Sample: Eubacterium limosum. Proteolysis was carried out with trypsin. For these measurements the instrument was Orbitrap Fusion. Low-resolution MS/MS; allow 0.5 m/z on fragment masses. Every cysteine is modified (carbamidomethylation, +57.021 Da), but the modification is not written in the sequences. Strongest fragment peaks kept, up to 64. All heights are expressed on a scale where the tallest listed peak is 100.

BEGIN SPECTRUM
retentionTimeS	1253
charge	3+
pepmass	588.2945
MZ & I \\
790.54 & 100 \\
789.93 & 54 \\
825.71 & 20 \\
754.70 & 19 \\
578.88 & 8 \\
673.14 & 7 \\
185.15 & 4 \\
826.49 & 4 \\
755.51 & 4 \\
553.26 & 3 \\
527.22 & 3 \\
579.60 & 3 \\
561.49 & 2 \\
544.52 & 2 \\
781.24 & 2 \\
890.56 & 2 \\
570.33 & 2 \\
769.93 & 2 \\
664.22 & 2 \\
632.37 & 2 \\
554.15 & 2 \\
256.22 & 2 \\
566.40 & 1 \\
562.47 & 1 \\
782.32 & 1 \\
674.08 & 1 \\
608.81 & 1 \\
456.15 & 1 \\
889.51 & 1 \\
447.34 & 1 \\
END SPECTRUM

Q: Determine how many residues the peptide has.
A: It has 15 residues.

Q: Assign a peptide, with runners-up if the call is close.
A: {"LAAYQEPEKTPEQMK": "confident, 99%"}

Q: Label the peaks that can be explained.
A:
789.93: y13++
825.71: y14++
754.70: y12++
673.14: y11++
185.15: b2
527.22: y13+++
544.52: y9++

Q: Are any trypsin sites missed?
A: Missed sites: 1, after K9.